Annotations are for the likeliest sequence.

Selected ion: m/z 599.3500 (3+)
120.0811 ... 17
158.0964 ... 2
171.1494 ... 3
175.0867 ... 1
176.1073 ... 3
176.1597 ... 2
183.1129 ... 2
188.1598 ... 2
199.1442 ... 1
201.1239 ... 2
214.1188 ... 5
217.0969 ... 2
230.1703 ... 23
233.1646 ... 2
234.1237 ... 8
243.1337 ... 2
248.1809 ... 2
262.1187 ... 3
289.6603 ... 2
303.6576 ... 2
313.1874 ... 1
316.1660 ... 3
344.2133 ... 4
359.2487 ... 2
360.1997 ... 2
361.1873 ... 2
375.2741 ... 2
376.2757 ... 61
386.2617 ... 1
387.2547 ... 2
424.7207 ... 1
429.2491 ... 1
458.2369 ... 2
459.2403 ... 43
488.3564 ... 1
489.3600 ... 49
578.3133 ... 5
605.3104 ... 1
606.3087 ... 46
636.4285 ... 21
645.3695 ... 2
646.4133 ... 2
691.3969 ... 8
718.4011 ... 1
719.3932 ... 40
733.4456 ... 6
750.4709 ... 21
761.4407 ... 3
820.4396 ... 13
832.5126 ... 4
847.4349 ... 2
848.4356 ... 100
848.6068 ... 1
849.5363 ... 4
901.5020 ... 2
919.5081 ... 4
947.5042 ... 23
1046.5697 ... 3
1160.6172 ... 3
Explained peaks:
376.28 → y1 +K[TMT6plex]
489.36 → y2 +L
636.43 → y3 +F
750.47 → y4 +N
849.54 → y5 +V
344.21 → b1 +[TMT6plex]-N
459.24 → b2 +D
606.31 → b3 +F
719.39 → b4 +L
848.44 → b5 +E
947.50 → b6 +V
1046.57 → b7 +V
1160.62 → b8 +N
359.25 → y1-NH3
733.45 → y4-NH3
832.51 → y5-NH3
718.40 → y10-NH3^2
578.31 → a3
691.40 → a4
820.44 → a5
919.51 → a6
171.15 → int. VV-CO
199.14 → int. VV
214.12 → int. VN
234.12 → int. NF-CO
243.13 → int. LE
262.12 → int. NF
313.19 → int. VVN
361.19 → int. VNF
120.08 → imm(F)
230.17 → cleaved tag
Top hit: [TMT6plex]-NDFLEVVNFLK[TMT6plex]
ID confidence: 99%
Chemical formula: C79[13C]8H136N16[15N]2O22 | Intensity explained: 91% | Bond coverage: 10 of 10 | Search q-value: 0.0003 | Precursor neutral mass: 1795.028 Da | Stretches of unproven order: none

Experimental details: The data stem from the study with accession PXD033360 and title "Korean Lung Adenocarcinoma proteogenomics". The biological material was derived from Homo sapiens. Sample details: material: lung tissue; clinical group: never-smoker lung adenocarcinoma without EGFR or ALK alteration; extract: tryptic peptides, high-pH reversed-phase fraction, global proteome; fraction: 18. Peptides were generated by digestion with trypsin. Spectra were recorded on Q Exactive using HCD fragmentation.